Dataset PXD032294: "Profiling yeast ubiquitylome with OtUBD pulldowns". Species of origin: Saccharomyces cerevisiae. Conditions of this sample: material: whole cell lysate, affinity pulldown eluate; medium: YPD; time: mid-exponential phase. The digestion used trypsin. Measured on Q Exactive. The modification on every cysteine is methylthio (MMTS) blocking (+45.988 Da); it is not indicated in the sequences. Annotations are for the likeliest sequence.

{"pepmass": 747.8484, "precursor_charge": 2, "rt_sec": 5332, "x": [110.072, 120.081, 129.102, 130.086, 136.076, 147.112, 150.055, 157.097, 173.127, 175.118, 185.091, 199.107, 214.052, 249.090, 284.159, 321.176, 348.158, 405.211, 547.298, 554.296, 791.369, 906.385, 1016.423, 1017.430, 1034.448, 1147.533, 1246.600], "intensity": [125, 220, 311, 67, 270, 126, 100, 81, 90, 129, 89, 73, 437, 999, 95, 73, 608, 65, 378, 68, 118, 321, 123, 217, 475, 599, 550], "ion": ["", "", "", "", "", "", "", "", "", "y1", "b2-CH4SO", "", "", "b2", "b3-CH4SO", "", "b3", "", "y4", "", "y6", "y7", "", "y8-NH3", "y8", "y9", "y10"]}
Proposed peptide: TM[+15.9949]VIQDEDWSVR [0.99]
Molecular formula: C63H99N17O23S
Precursor mass error: +0.1 ppm
Intensity explained: 67%
Source protein: Proteasome component ECM29 (ECM29, P38737)
Position in protein: 636-647
Observed mass: 1493.682 Da
Residues whose order the peaks leave open: T1-M2, E7-D8, W9-V11